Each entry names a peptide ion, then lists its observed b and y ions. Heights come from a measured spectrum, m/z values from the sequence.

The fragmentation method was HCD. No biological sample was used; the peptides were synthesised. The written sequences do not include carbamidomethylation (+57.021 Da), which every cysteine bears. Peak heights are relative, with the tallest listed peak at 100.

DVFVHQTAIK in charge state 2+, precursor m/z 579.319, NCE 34
147.113 (100) "y(1)"
215.103 (57) "b(2)"
260.197 (16) "y(2)"
331.234 (6) "y(3)"
349.203 (41) "y(6)²⁺"
362.171 (38) "b(3)"
398.737 (20) "y(7)²⁺"
432.282 (27) "y(4)"
472.272 (26) "y(8)²⁺"
560.340 (32) "y(5)"
598.298 (7) "b(5)"
697.399 (95) "y(6)"
726.357 (15) "b(6)"
796.468 (34) "y(7)"
827.405 (13) "b(7)"
898.442 (22) "b(8)"
943.536 (35) "y(8)"
1011.526 (18) "b(9)"

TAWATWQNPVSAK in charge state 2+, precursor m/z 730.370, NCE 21
147.113 (8) "y(1)"
173.092 (7) "b(2)"
218.150 (10) "y(2)"
305.182 (19) "y(3)"
359.171 (39) "b(3)"
430.208 (35) "b(4)"
501.303 (21) "y(5)"
515.769 (4) "y(9)²⁺"
531.256 (20) "b(5)"
615.346 (33) "y(6)"
644.328 (100) "y(11)²⁺"
679.846 (3) "y(12)²⁺"
717.336 (11) "b(6)"
743.405 (39) "y(7)"
845.394 (11) "b(7)"
929.484 (51) "y(8)"
959.437 (9) "b(8)"
1030.532 (68) "y(9)"
1101.569 (49) "y(10)"
1155.558 (8) "b(10)"
1242.590 (3) "b(11)"
1287.648 (7) "y(11)"
1313.627 (2) "b(12)"

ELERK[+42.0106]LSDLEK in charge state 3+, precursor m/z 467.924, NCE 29
147.113 (18) "y(1)"
243.134 (6) "b(2)"
276.155 (14) "y(2)"
296.153 (3) "y(5)²⁺"
389.239 (22) "y(3)"
504.266 (21) "y(4)"
515.798 (26) "y(8)²⁺"
580.320 (46) "y(9)²⁺"
591.298 (100) "y(5)"
636.862 (8) "y(10)²⁺"
698.383 (2) "b(5)"
704.383 (13) "y(6)"
874.488 (3) "y(7)"
1013.526 (4) "b(8)"

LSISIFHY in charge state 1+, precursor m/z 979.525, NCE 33
201.123 (9) "b(2)"
314.207 (6) "b(3)"
319.140 (100) "y(2)"
401.239 (16) "b(4)"
466.208 (43) "y(3)"
514.324 (6) "b(5)"
579.293 (10) "y(4)"
666.325 (12) "y(5)"
779.409 (4) "y(6)"
798.451 (19) "b(7)"
866.441 (4) "y(7)"

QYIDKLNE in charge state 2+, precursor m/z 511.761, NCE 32
148.060 (39) "y(1)"
262.103 (34) "y(2)"
292.129 (15) "b(2)"
375.187 (9) "y(3)"
405.213 (14) "b(3)"
438.235 (17) "b(7)²⁺"
618.309 (100) "y(5)"
731.393 (65) "y(6)"
761.419 (8) "b(6)"
894.457 (11) "y(7)"

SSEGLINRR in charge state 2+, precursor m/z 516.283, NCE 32
175.071 (26) "b(2)"
175.119 (50) "y(1)"
304.114 (3) "b(3)"
336.219 (4) "y(5)²⁺"
361.135 (14) "b(4)"
364.730 (100) "y(6)²⁺"
429.251 (22) "y(7)²⁺"
445.263 (6) "y(3)"
472.767 (13) "y(8)²⁺"
474.219 (5) "b(5)"
558.347 (7) "y(4)"
587.304 (4) "b(6)"
728.453 (7) "y(6)"
857.448 (15) "b(8)"

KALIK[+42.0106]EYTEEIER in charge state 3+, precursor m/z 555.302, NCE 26
175.119 (12) "y(1)"
200.139 (3) "b(2)"
298.710 (14) "b(5)²⁺"
304.162 (21) "y(2)"
313.223 (10) "b(3)"
338.169 (1) "y(5)²⁺"
363.231 (13) "b(6)²⁺"
388.693 (14) "y(6)²⁺"
417.246 (35) "y(3)"
426.307 (33) "b(4)"
444.763 (4) "b(7)²⁺"
470.225 (8) "y(7)²⁺"
495.287 (31) "b(8)²⁺"
546.288 (79) "y(4)"
559.808 (3) "b(9)²⁺"
596.413 (29) "b(5)"
619.799 (15) "y(9)²⁺"
624.330 (1) "b(10)²⁺"
675.331 (100) "y(5)"
676.341 (13) "y(10)²⁺"
725.456 (78) "b(6)"
776.378 (86) "y(6)"
888.519 (30) "b(7)"
939.442 (28) "y(7)"
989.567 (12) "b(8)"
1068.484 (16) "y(8)"
1118.609 (6) "b(9)"
1247.652 (4) "b(10)"

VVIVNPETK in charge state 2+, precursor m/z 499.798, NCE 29
147.113 (4) "y(1)"
199.144 (54) "b(2)"
248.160 (9) "y(2)"
312.228 (12) "b(3)"
377.203 (2) "y(3)"
400.729 (4) "y(7)²⁺"
411.297 (2) "b(4)"
474.256 (48) "y(4)"
588.299 (40) "y(5)"
687.367 (42) "y(6)"
800.451 (100) "y(7)"
899.520 (11) "y(8)"

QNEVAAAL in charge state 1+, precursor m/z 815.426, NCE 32
203.139 (6) "y(2)"
243.109 (45) "b(2)"
372.151 (100) "b(3)"
471.220 (23) "b(4)"
542.257 (17) "b(5)"
613.294 (13) "b(6)"
684.331 (6) "b(7)"

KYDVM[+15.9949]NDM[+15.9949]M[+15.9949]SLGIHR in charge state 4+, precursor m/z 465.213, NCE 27
156.593 (5) "y(2)²⁺"
175.119 (20) "y(1)"
213.135 (4) "y(3)²⁺"
241.645 (12) "y(4)²⁺"
292.166 (5) "b(2)"
298.187 (7) "y(5)²⁺"
312.178 (41) "y(2)"
326.162 (8) "y(8)³⁺"
327.152 (17) "b(5)²⁺"
341.703 (9) "y(6)²⁺"
364.504 (7) "y(9)³⁺"
402.518 (3) "y(10)³⁺"
407.193 (24) "b(3)"
415.221 (20) "y(7)²⁺"
425.262 (11) "y(3)"
441.687 (6) "b(7)²⁺"
451.530 (3) "y(11)³⁺"
482.283 (100) "y(4)"
488.739 (33) "y(8)²⁺"
506.261 (90) "b(4)"
515.204 (2) "b(8)²⁺"
546.252 (18) "y(9)²⁺"
577.250 (3) "y(14)³⁺"
595.367 (20) "y(5)"
603.274 (24) "y(10)²⁺"
653.296 (15) "b(5)"
676.791 (4) "y(11)²⁺"
682.399 (21) "y(6)"
767.339 (4) "b(6)"
829.435 (4) "y(7)"
882.366 (5) "b(7)"

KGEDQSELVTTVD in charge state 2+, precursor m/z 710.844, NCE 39
134.045 (3) "y(1)"
186.124 (3) "b(2)"
233.113 (28) "y(2)"
315.166 (6) "b(3)"
323.146 (3) "b(6)²⁺"
334.161 (2) "y(3)"
387.667 (3) "b(7)²⁺"
430.193 (13) "b(4)"
435.209 (2) "y(4)"
444.209 (3) "b(8)²⁺"
544.267 (3) "b(10)²⁺"
558.252 (11) "b(5)"
645.284 (11) "b(6)"
774.326 (83) "b(7)"
887.411 (100) "b(8)"
986.479 (22) "b(9)"
1087.527 (2) "b(10)"
1188.574 (1) "b(11)"

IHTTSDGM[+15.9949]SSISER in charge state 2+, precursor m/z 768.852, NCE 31
175.119 (6) "y(1)"
251.150 (100) "b(2)"
352.198 (19) "b(3)"
391.194 (5) "y(3)"
504.278 (2) "y(4)"
591.310 (4) "y(5)"
655.305 (4) "b(6)"
678.342 (4) "y(6)"
712.310 (32) "y(13)²⁺"
882.399 (16) "y(8)"
997.425 (7) "y(9)"
1084.458 (12) "y(10)"
1185.505 (21) "y(11)"
1286.553 (52) "y(12)"

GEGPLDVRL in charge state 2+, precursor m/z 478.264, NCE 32
132.102 (3) "y(1)"
187.071 (33) "b(2)"
244.093 (8) "b(3)"
288.203 (13) "y(2)"
308.195 (1) "y(5)²⁺"
356.721 (69) "y(6)²⁺"
385.232 (19) "y(7)²⁺"
387.271 (100) "y(3)"
412.717 (9) "b(8)²⁺"
502.298 (96) "y(4)"
615.382 (74) "y(5)"
712.435 (31) "y(6)"
769.457 (86) "y(7)"

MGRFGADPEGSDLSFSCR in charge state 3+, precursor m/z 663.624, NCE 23
175.119 (2) "y(1)"
285.129 (3) "y(4)²⁺"
335.150 (4) "y(2)"
345.170 (4) "b(3)"
368.166 (6) "b(7)²⁺"
385.187 (5) "y(6)²⁺"
416.692 (5) "b(8)²⁺"
422.182 (19) "y(3)"
442.700 (1) "y(7)²⁺"
481.213 (20) "b(9)²⁺"
492.239 (1) "b(4)"
509.724 (12) "b(10)²⁺"
514.727 (3) "y(9)²⁺"
549.260 (1) "b(5)"
553.240 (10) "b(11)²⁺"
569.250 (38) "y(4)"
610.754 (41) "b(12)²⁺"
620.297 (10) "b(6)"
627.775 (23) "y(11)²⁺"
656.282 (100) "y(5)"
667.296 (22) "b(13)²⁺"
685.288 (1) "y(12)²⁺"
710.812 (13) "b(14)²⁺"
735.324 (58) "b(7)"
769.366 (25) "y(6)"
784.346 (2) "b(15)²⁺"
832.377 (2) "b(8)"
884.393 (19) "y(7)"
929.413 (2) "y(17)²⁺"
961.420 (14) "b(9)"
971.425 (9) "y(8)"
1018.441 (5) "b(10)"
1028.447 (21) "y(9)"
1105.473 (3) "b(11)"
1157.489 (3) "y(10)"
1220.500 (11) "b(12)"
1254.542 (1) "y(11)"